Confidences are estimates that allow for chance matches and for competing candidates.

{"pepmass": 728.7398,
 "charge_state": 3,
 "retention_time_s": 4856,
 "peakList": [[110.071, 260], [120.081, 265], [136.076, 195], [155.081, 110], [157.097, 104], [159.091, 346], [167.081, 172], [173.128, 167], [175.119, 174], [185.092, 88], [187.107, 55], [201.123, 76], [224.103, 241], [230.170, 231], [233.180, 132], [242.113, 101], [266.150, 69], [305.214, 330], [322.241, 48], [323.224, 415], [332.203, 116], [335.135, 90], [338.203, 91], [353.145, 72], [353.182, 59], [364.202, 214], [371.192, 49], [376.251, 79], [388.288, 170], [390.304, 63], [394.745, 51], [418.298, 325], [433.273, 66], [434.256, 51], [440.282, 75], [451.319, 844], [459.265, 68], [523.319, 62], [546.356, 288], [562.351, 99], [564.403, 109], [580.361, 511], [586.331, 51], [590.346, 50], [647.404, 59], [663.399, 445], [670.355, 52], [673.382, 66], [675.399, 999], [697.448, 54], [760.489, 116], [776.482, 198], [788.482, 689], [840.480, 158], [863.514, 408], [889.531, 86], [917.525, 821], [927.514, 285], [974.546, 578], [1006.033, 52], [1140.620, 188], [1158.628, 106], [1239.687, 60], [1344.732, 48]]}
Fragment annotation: 675.40 = b3, 451.32 = y1, 917.53 = b5, 788.48 = b4, 974.55 = b6, 580.36 = y2, 663.40 = y3-64, 863.51 = y5-64, 305.21 = tag ion, 418.30 = b1, 546.36 = b2, 927.51 = y5, 224.10 = internal-GPS-18, 364.20 = y3(2+), 776.48 = y4-64, 1140.62 = b8-18, 167.08 = internal-PS-18, 173.13 = internal-SI-28, 840.48 = y4, 332.20 = y3-64(2+), 760.49 = a4, 155.08 = internal-GP, 1158.63 = b8, 157.10 = internal-PS-28, 242.11 = internal-GPS, 562.35 = y2-18, 185.09 = internal-PS, 889.53 = a5, 201.12 = internal-SI, 390.30 = a1, 1239.69 = b9-18, 647.40 = a3, 353.18 = internal-QEI-18, 187.11 = internal-SV, 371.19 = internal-QEI, 1344.73 = b10
Proposed peptide: [TMTpro]-LQEIEGPSVSIM[Oxidation]EK[TMTpro]
Confidence: confident
PTMs: a TMTpro tag on the N-terminus, oxidation on M12 and a TMTpro tag on K14 | Elemental formula: C83[13C]14H164N18[15N]4O31S | Calculated monoisotopic mass: 2183.2005 Da | Precursor mass error: -1.3 ppm | Intensity explained: 73% | Cleavages seen: 12 of 13 | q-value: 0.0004 | Protein: Collagen alpha-1(XIV) chain (COL14A1, Q05707)

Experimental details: In terms of species, the sample is from Homo sapiens. Enzyme used for proteolysis: trypsin. Spectra from Orbitrap Exploris 480, fragmentation method HCD.